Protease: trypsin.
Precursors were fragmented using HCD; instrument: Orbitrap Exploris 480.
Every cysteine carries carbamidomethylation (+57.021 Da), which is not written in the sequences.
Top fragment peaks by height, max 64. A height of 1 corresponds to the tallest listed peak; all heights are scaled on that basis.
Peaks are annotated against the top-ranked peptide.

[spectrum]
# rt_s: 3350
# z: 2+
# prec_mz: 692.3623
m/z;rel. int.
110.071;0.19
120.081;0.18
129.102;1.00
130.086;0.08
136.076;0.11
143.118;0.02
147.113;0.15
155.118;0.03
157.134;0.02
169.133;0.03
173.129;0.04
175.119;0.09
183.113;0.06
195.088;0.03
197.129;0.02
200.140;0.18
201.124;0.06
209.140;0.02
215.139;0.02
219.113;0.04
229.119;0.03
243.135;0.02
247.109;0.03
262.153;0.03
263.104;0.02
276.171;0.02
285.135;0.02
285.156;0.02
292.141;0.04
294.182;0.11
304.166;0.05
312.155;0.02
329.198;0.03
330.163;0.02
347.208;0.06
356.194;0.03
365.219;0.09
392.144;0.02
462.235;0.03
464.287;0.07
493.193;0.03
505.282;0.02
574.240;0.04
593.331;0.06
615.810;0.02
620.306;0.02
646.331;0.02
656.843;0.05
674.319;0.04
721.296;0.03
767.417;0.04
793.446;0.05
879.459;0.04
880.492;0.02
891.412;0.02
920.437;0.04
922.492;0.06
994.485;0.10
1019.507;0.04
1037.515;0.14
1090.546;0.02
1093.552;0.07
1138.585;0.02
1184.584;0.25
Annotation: y1 = 147.113, y2 = 294.182, y3 = 365.219, y4 = 464.287, y5 = 593.331, y7 = 793.446, y8 = 922.492, y9 = 1037.515, y10 = 1184.584, y11^2+ = 656.843, b2 = 200.140, b3 = 347.208, b4 = 462.235, b8 = 920.437, b9 = 1019.507, b10 = 1090.546, y1-H2O = 129.102, y1-NH3 = 130.086, y2-H2O = 276.171, b2-NH3 = 183.113, b3-H2O = 329.198, b6-H2O = 674.319, TV-CO internal = 173.129, TV internal = 201.124, AF internal = 219.113, VE internal = 229.119, FD internal = 263.104, FDE internal = 392.144, FDET internal = 493.193, F immonium = 120.081
Top candidate: AKFDETVEVAFK
Reliability: almost certain, 99%
Lower-ranked matches: none
Backbone bonds with an ion: 10 of 11
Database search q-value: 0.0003
Protein's organism: Dehalobacter restrictus
Observed mass: 1382.710 Da